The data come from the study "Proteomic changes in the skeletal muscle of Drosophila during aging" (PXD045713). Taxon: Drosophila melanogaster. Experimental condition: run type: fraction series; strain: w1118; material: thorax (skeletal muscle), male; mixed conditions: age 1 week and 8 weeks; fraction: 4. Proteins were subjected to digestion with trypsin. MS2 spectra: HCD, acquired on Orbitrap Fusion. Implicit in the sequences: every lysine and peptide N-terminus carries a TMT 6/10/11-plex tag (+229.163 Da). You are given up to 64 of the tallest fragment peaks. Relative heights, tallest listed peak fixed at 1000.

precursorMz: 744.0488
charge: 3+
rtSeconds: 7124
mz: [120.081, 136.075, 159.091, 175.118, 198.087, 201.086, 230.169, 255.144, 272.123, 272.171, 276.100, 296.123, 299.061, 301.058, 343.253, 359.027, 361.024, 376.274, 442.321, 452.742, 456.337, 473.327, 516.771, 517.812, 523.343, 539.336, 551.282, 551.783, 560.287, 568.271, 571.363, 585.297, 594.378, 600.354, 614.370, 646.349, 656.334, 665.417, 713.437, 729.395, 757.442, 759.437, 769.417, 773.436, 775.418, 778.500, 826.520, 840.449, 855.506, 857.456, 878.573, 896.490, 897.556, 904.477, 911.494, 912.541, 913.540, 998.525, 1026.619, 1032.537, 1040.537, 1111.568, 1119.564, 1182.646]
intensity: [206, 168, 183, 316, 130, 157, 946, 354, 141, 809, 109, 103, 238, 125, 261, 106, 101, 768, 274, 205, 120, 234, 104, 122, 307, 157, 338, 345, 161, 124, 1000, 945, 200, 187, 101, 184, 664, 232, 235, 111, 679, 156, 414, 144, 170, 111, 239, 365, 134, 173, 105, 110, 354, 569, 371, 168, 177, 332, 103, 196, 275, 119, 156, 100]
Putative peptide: LVEWM(ox)QSAEAALAPSEPR, probability 0.99
PTMs: oxidation on M5 | Elemental formula: C95[13C]4H157N24[15N]O31S | Matched intensity: 55% | Backbone bonds with an ion: 15 of 17 | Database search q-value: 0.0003 | Species: Drosophila melanogaster | Residues the ladder does not order: P14-E16
Peaks accounted for: 175.118 = y_1; 272.171 = y_2; 585.297 = y_5; 656.334 = y_6; 769.417 = y_7; 840.449 = y_8; 911.494 = y_9; 1040.537 = y_10; 1111.568 = y_11; 343.253 = b_1; 442.321 = b_2; 571.363 = b_3; 757.442 = b_4; 904.477 = b_5; 1032.537 = b_6; 1119.564 = b_7; 255.144 = y_2-NH3; 568.271 = y_5-NH3; 201.086 = int(AE); 272.123 = int(AEA); 276.100 = int(M(ox)Q); 159.091 = imm(W); 230.169 = cleaved tag